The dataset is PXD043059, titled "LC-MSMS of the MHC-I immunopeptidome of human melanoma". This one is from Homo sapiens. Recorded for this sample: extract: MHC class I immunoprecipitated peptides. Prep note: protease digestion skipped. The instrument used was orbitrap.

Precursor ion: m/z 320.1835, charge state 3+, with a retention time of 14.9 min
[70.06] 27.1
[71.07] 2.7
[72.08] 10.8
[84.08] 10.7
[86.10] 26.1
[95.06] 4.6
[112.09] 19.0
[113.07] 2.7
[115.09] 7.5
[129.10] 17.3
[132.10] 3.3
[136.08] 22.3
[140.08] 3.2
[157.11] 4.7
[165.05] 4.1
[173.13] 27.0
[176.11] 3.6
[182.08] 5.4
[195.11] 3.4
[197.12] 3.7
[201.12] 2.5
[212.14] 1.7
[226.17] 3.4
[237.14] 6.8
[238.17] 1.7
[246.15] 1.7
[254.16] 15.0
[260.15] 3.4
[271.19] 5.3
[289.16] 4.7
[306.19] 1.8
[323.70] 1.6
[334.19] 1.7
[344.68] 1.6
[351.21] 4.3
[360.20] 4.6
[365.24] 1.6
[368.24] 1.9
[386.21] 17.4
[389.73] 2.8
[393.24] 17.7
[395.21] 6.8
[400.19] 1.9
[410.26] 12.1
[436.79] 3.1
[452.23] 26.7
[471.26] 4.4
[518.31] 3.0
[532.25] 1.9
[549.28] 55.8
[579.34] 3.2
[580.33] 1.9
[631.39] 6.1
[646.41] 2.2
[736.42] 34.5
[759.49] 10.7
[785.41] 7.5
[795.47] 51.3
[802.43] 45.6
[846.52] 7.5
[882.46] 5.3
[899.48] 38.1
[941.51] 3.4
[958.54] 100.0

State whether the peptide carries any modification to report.
No modification to report.

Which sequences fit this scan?
RPRPGGRY (prob. 99%)

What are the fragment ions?
112.09 -> imm(R-NH3); 136.08 -> imm(Y); 182.08 -> y_1; 197.12 -> b_3-NH3++; 226.17 -> a_2; 237.14 -> b_2-NH3; 254.16 -> b_2; 344.68 -> y_6-NH3++; 351.21 -> internal-PRP; 393.24 -> b_3-NH3; 395.21 -> y_3; 410.26 -> b_3; 452.23 -> y_4; 532.25 -> y_5-NH3; 549.28 -> y_5; 785.41 -> y_7-NH3; 802.43 -> y_7; 958.54 -> parent

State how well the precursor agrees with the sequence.
Compared with the calculated m/z (320.1825), the error amounts to +3.1 ppm.